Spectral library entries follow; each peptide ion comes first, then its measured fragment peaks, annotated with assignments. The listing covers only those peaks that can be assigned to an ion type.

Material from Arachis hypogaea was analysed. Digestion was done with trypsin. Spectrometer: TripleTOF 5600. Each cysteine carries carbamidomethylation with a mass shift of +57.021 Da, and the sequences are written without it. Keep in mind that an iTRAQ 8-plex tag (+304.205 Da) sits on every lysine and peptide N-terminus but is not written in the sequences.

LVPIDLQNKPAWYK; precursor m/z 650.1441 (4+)
136.07 14 imm Y
159.09 19 imm W
169.10 6 int(PA)
183.15 13 int(PI-CO)
211.14 6 int(PI)
326.17 32 int(PID)
390.30 14 a1
418.30 99 b1
451.32 28 y1
517.36 100 b2
547.35 3 int(NK)
800.46 9 y3
842.54 24 b5
968.56 11 y5
1514.91 4 y7
1630.01 5 b9
Conf.: 99%